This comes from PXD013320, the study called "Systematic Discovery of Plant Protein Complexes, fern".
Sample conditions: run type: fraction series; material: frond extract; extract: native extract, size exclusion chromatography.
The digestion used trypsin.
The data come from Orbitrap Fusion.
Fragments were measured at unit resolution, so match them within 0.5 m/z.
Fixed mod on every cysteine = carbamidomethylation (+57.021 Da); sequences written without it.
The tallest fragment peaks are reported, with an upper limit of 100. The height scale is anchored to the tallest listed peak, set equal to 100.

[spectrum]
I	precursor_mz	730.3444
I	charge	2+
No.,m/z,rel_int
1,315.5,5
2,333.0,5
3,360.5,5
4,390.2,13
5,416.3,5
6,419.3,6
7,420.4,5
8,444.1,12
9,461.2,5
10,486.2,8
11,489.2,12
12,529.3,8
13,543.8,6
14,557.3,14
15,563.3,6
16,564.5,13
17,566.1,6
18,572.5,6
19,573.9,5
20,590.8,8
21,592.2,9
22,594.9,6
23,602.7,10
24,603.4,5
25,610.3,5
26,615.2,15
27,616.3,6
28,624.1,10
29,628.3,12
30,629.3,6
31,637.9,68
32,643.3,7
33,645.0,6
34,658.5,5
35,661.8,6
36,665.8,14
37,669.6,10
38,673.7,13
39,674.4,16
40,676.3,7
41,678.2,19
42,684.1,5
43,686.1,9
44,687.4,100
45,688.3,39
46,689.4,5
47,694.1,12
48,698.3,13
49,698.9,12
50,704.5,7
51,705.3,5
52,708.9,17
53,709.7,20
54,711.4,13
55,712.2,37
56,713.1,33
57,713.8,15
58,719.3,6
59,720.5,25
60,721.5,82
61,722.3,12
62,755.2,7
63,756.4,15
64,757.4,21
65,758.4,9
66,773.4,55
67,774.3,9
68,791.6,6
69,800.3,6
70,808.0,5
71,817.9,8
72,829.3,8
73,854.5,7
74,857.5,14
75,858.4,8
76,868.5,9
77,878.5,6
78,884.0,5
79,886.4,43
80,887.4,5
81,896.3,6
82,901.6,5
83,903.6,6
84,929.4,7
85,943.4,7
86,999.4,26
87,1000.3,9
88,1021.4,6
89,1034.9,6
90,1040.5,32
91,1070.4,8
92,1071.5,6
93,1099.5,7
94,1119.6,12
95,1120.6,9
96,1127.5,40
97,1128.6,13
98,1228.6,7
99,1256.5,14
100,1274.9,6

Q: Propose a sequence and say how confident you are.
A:
* NAFGALEEAHSEGK | 99%

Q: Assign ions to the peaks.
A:
390.2: b4
461.2: b5
557.3: y5 or b6-NH3
564.5: y11(2+) or b11(2+)
610.3: y6-H2O
628.3: y6
629.3: y6 M+1
637.9: y12(2+)
721.5: precursor-H2O(2+)
757.4: y7
758.4: y7 M+1
886.4: y8
887.4: y8 M+1
999.4: y9
1000.3: y9 M+1
1040.5: b10
1070.4: y10
1071.5: y10 M+1
1099.5: a11
1127.5: y11
1128.6: y11 M+1
1256.5: b12

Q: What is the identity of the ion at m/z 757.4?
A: Ion: y7. m/z: 757.4. Corresponds to the last 7 residues (EAHSEGK), charge 1+.

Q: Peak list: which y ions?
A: y6, y7, y8, y9, y10, y11 and y12.

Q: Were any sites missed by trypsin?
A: Count: 0.